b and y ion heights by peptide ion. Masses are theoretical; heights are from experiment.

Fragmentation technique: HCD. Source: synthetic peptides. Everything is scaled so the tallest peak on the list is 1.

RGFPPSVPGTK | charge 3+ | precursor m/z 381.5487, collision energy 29
m/z=147.11 intensity=0.381 assignment=y1 | m/z=201.62 intensity=0.164 assignment=y4 2+ | m/z=229.63 intensity=0.037 assignment=b4 2+ | m/z=248.16 intensity=0.120 assignment=y2 | m/z=251.16 intensity=0.030 assignment=y5 2+ | m/z=305.18 intensity=0.147 assignment=y3
m/z=361.20 intensity=1.000 assignment=b3 | m/z=402.23 intensity=0.717 assignment=y4 | m/z=458.25 intensity=0.083 assignment=b4 | m/z=501.30 intensity=0.026 assignment=y5 | m/z=588.34 intensity=0.038 assignment=y6 | m/z=642.34 intensity=0.214 assignment=b6
m/z=685.39 intensity=0.076 assignment=y7

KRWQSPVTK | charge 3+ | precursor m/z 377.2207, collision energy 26
m/z=147.11 intensity=0.511 assignment=y1 | m/z=222.64 intensity=0.420 assignment=y4 2+ | m/z=236.14 intensity=0.116 assignment=b3 2+ | m/z=248.16 intensity=0.622 assignment=y2 | m/z=266.16 intensity=0.067 assignment=y5 2+ | m/z=285.20 intensity=0.041 assignment=b2
m/z=300.17 intensity=0.039 assignment=b4 2+ | m/z=330.19 intensity=0.049 assignment=y6 2+ | m/z=343.69 intensity=0.168 assignment=b5 2+ | m/z=347.23 intensity=0.209 assignment=y3 | m/z=392.22 intensity=0.197 assignment=b6 2+ | m/z=441.75 intensity=0.348 assignment=b7 2+
m/z=444.28 intensity=1.000 assignment=y4 | m/z=471.28 intensity=0.063 assignment=b3 | m/z=492.27 intensity=0.181 assignment=b8 2+ | m/z=501.28 intensity=0.607 assignment=y8 2+ | m/z=531.31 intensity=0.406 assignment=y5 | m/z=599.34 intensity=0.077 assignment=b4
m/z=659.37 intensity=0.065 assignment=y6 | m/z=686.37 intensity=0.138 assignment=b5 | m/z=845.45 intensity=0.042 assignment=y7 | m/z=882.49 intensity=0.061 assignment=b7

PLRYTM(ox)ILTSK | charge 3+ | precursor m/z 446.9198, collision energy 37
m/z=147.11 intensity=0.747 assignment=y1 | m/z=184.13 intensity=0.050 assignment=b3 2+ | m/z=211.14 intensity=0.087 assignment=b2 | m/z=234.14 intensity=1.000 assignment=y2 | m/z=265.66 intensity=0.027 assignment=b4 2+ | m/z=316.18 intensity=0.259 assignment=b5 2+
m/z=335.19 intensity=0.796 assignment=y3 | m/z=367.25 intensity=0.251 assignment=b3 | m/z=389.70 intensity=0.495 assignment=b6 2+ | m/z=448.28 intensity=0.425 assignment=y4 | m/z=530.31 intensity=0.095 assignment=b4 | m/z=561.36 intensity=0.141 assignment=y5
m/z=564.81 intensity=0.035 assignment=y9 2+ | m/z=621.35 intensity=0.074 assignment=y10 2+ | m/z=631.36 intensity=0.378 assignment=b5 | m/z=778.39 intensity=0.518 assignment=b6 | m/z=891.48 intensity=0.170 assignment=b7 | m/z=1004.56 intensity=0.031 assignment=b8

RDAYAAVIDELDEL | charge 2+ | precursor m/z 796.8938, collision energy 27
m/z=132.10 intensity=0.038 assignment=y1 | m/z=261.14 intensity=0.116 assignment=y2 | m/z=272.14 intensity=0.014 assignment=b2 | m/z=343.17 intensity=0.025 assignment=b3 | m/z=374.19 intensity=0.152 assignment=b7 2+ | m/z=376.17 intensity=0.121 assignment=y3
m/z=430.73 intensity=0.148 assignment=b8 2+ | m/z=488.25 intensity=0.111 assignment=b9 2+ | m/z=489.26 intensity=0.079 assignment=y4 | m/z=506.24 intensity=0.091 assignment=b4 | m/z=552.77 intensity=0.213 assignment=b10 2+ | m/z=577.27 intensity=0.161 assignment=b5
m/z=609.31 intensity=0.059 assignment=b11 2+ | m/z=618.30 intensity=0.024 assignment=y5 | m/z=648.31 intensity=0.356 assignment=b6 | m/z=666.83 intensity=0.055 assignment=b12 2+ | m/z=733.33 intensity=0.042 assignment=y6 | m/z=747.38 intensity=1.000 assignment=b7
m/z=846.41 intensity=0.086 assignment=y7 | m/z=860.46 intensity=0.702 assignment=b8 | m/z=945.48 intensity=0.021 assignment=y8 | m/z=975.49 intensity=0.258 assignment=b9 | m/z=1016.51 intensity=0.010 assignment=y9 | m/z=1087.55 intensity=0.005 assignment=y10
m/z=1104.53 intensity=0.488 assignment=b10 | m/z=1217.62 intensity=0.348 assignment=b11 | m/z=1332.64 intensity=0.331 assignment=b12 | m/z=1461.69 intensity=0.062 assignment=b13

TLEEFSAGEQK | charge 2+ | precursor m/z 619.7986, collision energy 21
m/z=147.11 intensity=0.037 assignment=y1 | m/z=215.14 intensity=0.629 assignment=b2 | m/z=275.17 intensity=0.055 assignment=y2 | m/z=344.18 intensity=0.185 assignment=b3 | m/z=383.69 intensity=0.016 assignment=y7 2+ | m/z=404.21 intensity=0.029 assignment=y3
m/z=461.24 intensity=0.155 assignment=y4 | m/z=473.22 intensity=0.160 assignment=b4 | m/z=512.73 intensity=0.171 assignment=y9 2+ | m/z=532.27 intensity=0.122 assignment=y5 | m/z=569.27 intensity=0.060 assignment=y10 2+ | m/z=619.30 intensity=0.482 assignment=y6
m/z=620.29 intensity=1.000 assignment=b5 | m/z=707.32 intensity=0.027 assignment=b6 | m/z=766.37 intensity=0.280 assignment=y7 | m/z=778.36 intensity=0.022 assignment=b7 | m/z=835.38 intensity=0.012 assignment=b8 | m/z=895.42 intensity=0.290 assignment=y8
m/z=964.43 intensity=0.018 assignment=b9 | m/z=1024.46 intensity=0.774 assignment=y9 | m/z=1092.48 intensity=0.016 assignment=b10 | m/z=1137.54 intensity=0.009 assignment=y10

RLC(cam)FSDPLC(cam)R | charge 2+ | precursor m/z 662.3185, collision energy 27
m/z=175.12 intensity=0.046 assignment=y1 | m/z=270.19 intensity=0.003 assignment=b2 | m/z=335.15 intensity=0.005 assignment=y2 | m/z=430.22 intensity=0.003 assignment=b3 | m/z=438.71 intensity=0.008 assignment=b7 2+ | m/z=495.25 intensity=0.004 assignment=b8 2+
m/z=545.29 intensity=1.000 assignment=y4 | m/z=575.26 intensity=0.003 assignment=b9 2+ | m/z=660.31 intensity=0.003 assignment=y5 | m/z=664.32 intensity=0.009 assignment=b5 | m/z=747.35 intensity=0.006 assignment=y6 | m/z=779.35 intensity=0.821 assignment=b6
m/z=894.41 intensity=0.007 assignment=y7 | m/z=989.49 intensity=0.027 assignment=b8 | m/z=1054.44 intensity=0.007 assignment=y8 | m/z=1149.52 intensity=0.016 assignment=b9 | m/z=1167.53 intensity=0.016 assignment=y9

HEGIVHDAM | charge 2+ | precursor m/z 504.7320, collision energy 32
m/z=150.06 intensity=0.114 assignment=y1 | m/z=221.10 intensity=0.042 assignment=y2 | m/z=267.11 intensity=0.246 assignment=b2 | m/z=324.13 intensity=0.095 assignment=b3 | m/z=337.17 intensity=0.261 assignment=b6 2+ | m/z=394.69 intensity=1.000 assignment=b7 2+
m/z=430.21 intensity=0.178 assignment=b8 2+ | m/z=437.21 intensity=0.168 assignment=b4 | m/z=473.18 intensity=0.148 assignment=y4 | m/z=536.28 intensity=0.470 assignment=b5 | m/z=572.25 intensity=0.031 assignment=y5 | m/z=673.34 intensity=0.033 assignment=b6
m/z=742.36 intensity=0.076 assignment=y7 | m/z=871.40 intensity=0.066 assignment=y8

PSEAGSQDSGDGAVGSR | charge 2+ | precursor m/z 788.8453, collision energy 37
m/z=175.12 intensity=0.105 assignment=y1 | m/z=185.09 intensity=0.213 assignment=b2 | m/z=262.15 intensity=0.045 assignment=y2 | m/z=314.13 intensity=0.233 assignment=b3 | m/z=319.17 intensity=0.133 assignment=y3 | m/z=385.17 intensity=0.134 assignment=b4
m/z=418.24 intensity=0.080 assignment=y4 | m/z=442.19 intensity=0.027 assignment=b5 | m/z=489.28 intensity=0.045 assignment=y5 | m/z=546.30 intensity=1.000 assignment=y6 | m/z=661.33 intensity=0.118 assignment=y7 | m/z=718.35 intensity=0.135 assignment=y8
m/z=772.31 intensity=0.027 assignment=b8 | m/z=805.38 intensity=0.420 assignment=y9 | m/z=920.41 intensity=0.272 assignment=y10 | m/z=1048.47 intensity=0.101 assignment=y11 | m/z=1135.50 intensity=0.141 assignment=y12 | m/z=1192.52 intensity=0.298 assignment=y13
m/z=1263.56 intensity=0.195 assignment=y14 | m/z=1392.60 intensity=0.040 assignment=y15 | m/z=1479.63 intensity=0.139 assignment=y16

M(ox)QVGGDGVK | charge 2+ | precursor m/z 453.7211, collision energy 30
m/z=147.11 intensity=0.422 assignment=y1 | m/z=246.18 intensity=0.054 assignment=y2 | m/z=276.10 intensity=0.353 assignment=b2 | m/z=303.20 intensity=0.323 assignment=y3 | m/z=375.17 intensity=0.191 assignment=b3 | m/z=418.23 intensity=0.200 assignment=y4
m/z=475.25 intensity=0.102 assignment=y5 | m/z=532.27 intensity=1.000 assignment=y6 | m/z=631.34 intensity=0.750 assignment=y7 | m/z=759.40 intensity=0.108 assignment=y8

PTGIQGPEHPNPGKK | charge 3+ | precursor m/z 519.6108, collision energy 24
m/z=147.11 intensity=0.198 assignment=y1 | m/z=199.11 intensity=0.250 assignment=b2 | m/z=256.13 intensity=0.052 assignment=b3 | m/z=320.69 intensity=0.123 assignment=y6 2+ | m/z=369.21 intensity=0.135 assignment=b4 | m/z=429.28 intensity=0.054 assignment=y4
m/z=459.23 intensity=0.258 assignment=b9 2+ | m/z=530.78 intensity=0.262 assignment=y10 2+ | m/z=564.78 intensity=0.047 assignment=b11 2+ | m/z=594.81 intensity=0.210 assignment=y11 2+ | m/z=640.38 intensity=0.246 assignment=y6 | m/z=641.81 intensity=0.053 assignment=b13 2+
m/z=651.35 intensity=0.062 assignment=b7 | m/z=679.86 intensity=1.000 assignment=y13 2+ | m/z=705.86 intensity=0.214 assignment=b14 2+ | m/z=730.39 intensity=0.700 assignment=y14 2+ | m/z=780.39 intensity=0.048 assignment=b8 | m/z=917.45 intensity=0.070 assignment=b9

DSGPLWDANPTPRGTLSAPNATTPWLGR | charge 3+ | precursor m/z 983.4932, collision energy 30
m/z=175.12 intensity=0.056 assignment=y1 | m/z=232.14 intensity=0.037 assignment=y2 | m/z=260.09 intensity=0.015 assignment=b3 | m/z=314.68 intensity=0.014 assignment=y5 2+ | m/z=345.22 intensity=0.036 assignment=y3 | m/z=357.14 intensity=0.189 assignment=b4
m/z=470.22 intensity=0.173 assignment=b5 | m/z=531.30 intensity=0.014 assignment=y4 | m/z=556.80 intensity=0.116 assignment=y10 2+ | m/z=592.31 intensity=0.017 assignment=y11 2+ | m/z=628.36 intensity=0.244 assignment=y5 | m/z=656.30 intensity=0.127 assignment=b6
m/z=729.40 intensity=0.096 assignment=y6 | m/z=771.33 intensity=0.032 assignment=b7 | m/z=830.45 intensity=0.143 assignment=y7 | m/z=842.37 intensity=0.040 assignment=b8 | m/z=897.98 intensity=0.217 assignment=y17 2+ | m/z=901.49 intensity=0.121 assignment=y8
m/z=948.51 intensity=0.049 assignment=y18 2+ | m/z=956.41 intensity=0.032 assignment=b9 | m/z=997.03 intensity=0.979 assignment=y19 2+ | m/z=1015.53 intensity=0.099 assignment=y9 | m/z=1024.50 intensity=0.017 assignment=b20 2+ | m/z=1054.06 intensity=0.342 assignment=y20 2+
m/z=1089.57 intensity=0.688 assignment=y21 2+ | m/z=1110.54 intensity=0.017 assignment=b22 2+ | m/z=1112.58 intensity=0.465 assignment=y10 | m/z=1147.09 intensity=1.000 assignment=y22 2+ | m/z=1183.62 intensity=0.060 assignment=y11 | m/z=1240.13 intensity=0.640 assignment=y23 2+
m/z=1270.65 intensity=0.108 assignment=y12 | m/z=1296.67 intensity=0.100 assignment=y24 2+ | m/z=1345.20 intensity=0.026 assignment=y25 2+ | m/z=1373.71 intensity=0.036 assignment=y26 2+ | m/z=1383.74 intensity=0.026 assignment=y13 | m/z=1541.81 intensity=0.032 assignment=y15
m/z=1765.85 intensity=0.019 assignment=b17 | m/z=1836.89 intensity=0.031 assignment=b18